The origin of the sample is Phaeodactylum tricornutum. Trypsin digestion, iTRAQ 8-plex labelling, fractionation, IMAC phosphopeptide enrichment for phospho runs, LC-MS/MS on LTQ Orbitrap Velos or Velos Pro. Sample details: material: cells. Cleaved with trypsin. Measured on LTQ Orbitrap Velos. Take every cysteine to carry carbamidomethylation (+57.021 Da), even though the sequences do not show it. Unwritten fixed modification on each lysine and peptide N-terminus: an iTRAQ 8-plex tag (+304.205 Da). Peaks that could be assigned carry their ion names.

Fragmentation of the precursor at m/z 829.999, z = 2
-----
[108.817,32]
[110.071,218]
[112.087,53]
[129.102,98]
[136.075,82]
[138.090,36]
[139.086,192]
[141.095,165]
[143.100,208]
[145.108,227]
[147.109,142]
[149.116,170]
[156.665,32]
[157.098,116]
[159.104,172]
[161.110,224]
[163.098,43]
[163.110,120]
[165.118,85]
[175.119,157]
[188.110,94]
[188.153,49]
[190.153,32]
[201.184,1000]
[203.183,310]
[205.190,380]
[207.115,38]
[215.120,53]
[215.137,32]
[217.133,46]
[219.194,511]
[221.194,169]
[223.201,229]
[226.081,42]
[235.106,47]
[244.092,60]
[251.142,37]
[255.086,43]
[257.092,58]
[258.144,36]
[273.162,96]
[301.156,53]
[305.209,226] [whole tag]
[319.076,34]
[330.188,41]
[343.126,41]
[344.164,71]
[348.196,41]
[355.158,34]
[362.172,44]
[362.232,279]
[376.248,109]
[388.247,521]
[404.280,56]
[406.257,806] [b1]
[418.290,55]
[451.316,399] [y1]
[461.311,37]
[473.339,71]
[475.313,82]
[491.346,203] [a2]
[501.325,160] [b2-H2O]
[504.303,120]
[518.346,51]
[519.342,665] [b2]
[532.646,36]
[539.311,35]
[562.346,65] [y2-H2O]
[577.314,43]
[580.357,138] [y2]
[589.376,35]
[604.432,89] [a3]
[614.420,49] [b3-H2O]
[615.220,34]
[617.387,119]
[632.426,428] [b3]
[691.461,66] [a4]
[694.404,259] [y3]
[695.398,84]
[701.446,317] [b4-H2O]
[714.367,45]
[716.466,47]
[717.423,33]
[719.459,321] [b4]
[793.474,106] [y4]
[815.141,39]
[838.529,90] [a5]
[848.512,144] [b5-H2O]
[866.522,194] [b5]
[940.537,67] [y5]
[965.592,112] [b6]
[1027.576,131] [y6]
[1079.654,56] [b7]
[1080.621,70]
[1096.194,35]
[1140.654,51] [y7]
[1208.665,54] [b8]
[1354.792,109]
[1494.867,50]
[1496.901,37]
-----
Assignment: TLLSFVNEK
Reliability: 99%
PTMs: only the fixed ones | Calculated monoisotopic mass: 1657.9864 Da | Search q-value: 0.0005 | Taxon: Phaeodactylum tricornutum